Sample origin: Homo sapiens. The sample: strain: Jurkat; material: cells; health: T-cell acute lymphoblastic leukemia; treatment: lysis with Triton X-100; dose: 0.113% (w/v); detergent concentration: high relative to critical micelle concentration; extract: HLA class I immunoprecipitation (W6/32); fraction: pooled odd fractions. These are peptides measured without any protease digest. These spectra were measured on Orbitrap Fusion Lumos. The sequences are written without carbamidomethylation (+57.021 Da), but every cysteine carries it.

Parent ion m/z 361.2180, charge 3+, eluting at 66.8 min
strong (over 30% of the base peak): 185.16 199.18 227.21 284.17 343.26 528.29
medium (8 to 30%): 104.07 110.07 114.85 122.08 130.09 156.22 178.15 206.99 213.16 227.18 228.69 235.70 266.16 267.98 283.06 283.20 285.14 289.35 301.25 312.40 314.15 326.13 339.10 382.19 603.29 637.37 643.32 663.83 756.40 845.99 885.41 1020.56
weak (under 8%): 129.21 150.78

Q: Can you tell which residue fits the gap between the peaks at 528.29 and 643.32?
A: Delta = 115.03; match: aspartate (D) (residue mass 115.03).

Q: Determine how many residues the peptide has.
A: Residues: 9.

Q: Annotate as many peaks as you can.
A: 284.17 -> y2; 528.29 -> y4; 643.32 -> y5; 756.40 -> y6; 213.16 -> b2; 130.09 -> y1-NH3; 266.16 -> y2-H2O; 185.16 -> a2; 382.19 -> int PFH; 110.07 -> imm H

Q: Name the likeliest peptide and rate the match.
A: {"VILIDPFHK": 0.99}

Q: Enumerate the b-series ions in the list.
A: b2.

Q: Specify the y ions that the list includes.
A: y2, y4, y5 and y6.

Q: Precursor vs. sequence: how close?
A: We calculate m/z 361.2183, so the error is -0.9 ppm.